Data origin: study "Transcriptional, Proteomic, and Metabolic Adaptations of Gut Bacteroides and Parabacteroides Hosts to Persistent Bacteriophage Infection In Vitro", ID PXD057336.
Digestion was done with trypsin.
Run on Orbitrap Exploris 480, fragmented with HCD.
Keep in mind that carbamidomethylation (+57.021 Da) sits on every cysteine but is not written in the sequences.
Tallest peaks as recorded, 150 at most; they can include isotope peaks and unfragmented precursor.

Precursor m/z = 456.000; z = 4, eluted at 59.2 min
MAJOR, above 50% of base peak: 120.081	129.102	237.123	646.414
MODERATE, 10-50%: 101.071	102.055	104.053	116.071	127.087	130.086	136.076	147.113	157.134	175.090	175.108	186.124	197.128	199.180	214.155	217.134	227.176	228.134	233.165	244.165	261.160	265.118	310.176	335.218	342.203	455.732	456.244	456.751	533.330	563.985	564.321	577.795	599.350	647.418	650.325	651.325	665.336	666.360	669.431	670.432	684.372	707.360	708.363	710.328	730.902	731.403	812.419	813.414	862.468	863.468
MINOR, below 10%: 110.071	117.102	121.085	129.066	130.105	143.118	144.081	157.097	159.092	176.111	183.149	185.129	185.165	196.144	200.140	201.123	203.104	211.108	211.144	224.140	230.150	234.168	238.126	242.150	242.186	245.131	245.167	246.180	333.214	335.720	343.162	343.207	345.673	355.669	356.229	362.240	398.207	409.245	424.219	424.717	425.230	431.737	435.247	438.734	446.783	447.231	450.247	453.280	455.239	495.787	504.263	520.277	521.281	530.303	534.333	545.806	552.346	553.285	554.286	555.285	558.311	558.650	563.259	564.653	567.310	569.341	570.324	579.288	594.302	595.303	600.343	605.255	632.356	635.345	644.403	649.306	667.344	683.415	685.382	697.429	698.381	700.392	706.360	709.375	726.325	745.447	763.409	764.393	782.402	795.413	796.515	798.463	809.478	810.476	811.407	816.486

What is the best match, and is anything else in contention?
MTKEDIIKPENLVYK
Reliability: 99%

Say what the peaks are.
- 147.113: y1+
- 310.176: y2+
- 409.245: y3+
- 862.468: y7+
- 431.737: y7++
- 495.787: y8++
- 730.902: y12++
- 530.303: y13+++
- 563.985: y14+++
- 605.255: b5+
- 129.102: y1-H2O+
- 130.086: y1-NH3+
- 520.277: b9-NH3++
- 102.055: immonium E
- 104.053: immonium M
- 136.076: immonium Y
- 130.105: y1-H2O+ iso1
- 564.321: y14+++ iso1
- 564.653: y14+++ iso2
- 731.403: y12++ iso1
- 863.468: y7+ iso1
Probable co-eluting peptide: TYLSISVK (2+), giving y2+ 246.180, b2+ 265.118, y3+ 333.214, y5+ 533.330, y6+ 646.414, y7+ 809.478